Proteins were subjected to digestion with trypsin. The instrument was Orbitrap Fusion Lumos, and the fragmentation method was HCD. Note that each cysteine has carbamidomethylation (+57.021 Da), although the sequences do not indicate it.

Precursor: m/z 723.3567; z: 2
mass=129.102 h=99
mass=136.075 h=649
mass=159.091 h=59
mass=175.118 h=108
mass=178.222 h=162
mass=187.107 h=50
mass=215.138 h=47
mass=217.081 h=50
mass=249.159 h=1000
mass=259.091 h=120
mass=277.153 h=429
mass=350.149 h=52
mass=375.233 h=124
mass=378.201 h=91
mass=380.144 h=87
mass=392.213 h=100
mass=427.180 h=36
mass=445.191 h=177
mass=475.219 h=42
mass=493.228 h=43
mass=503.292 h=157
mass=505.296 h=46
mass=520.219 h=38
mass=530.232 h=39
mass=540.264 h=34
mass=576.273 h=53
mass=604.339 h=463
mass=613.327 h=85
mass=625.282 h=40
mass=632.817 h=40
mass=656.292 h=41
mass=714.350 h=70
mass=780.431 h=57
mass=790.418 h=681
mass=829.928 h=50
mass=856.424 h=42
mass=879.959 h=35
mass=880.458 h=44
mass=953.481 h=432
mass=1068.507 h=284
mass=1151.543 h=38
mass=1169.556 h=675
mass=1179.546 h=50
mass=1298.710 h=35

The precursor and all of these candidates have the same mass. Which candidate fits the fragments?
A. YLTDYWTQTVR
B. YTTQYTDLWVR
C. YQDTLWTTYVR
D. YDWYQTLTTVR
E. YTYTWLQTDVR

Choice A (YLTDYWTQTVR).

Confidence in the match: 99%
Fragment matches: {"immonium Y": 136.08, "immonium W": 159.09, "y1": 175.12, "internal LT": 215.14, "internal TD": 217.08, "a2": 249.16, "b2": 277.15, "internal YW": 350.15, "y3": 375.23, "b3": 378.20, "internal TDY": 380.14, "b4-H2O": 475.22, "b4": 493.23, "y4": 503.29, "y9-H2O(2+)": 576.27, "y5": 604.34, "y10-H2O(2+)": 632.82, "b5": 656.29, "p-H2O(2+)": 714.35, "y6": 790.42, "y7": 953.48, "y8": 1068.51, "y9-H2O": 1151.54, "y9": 1169.56}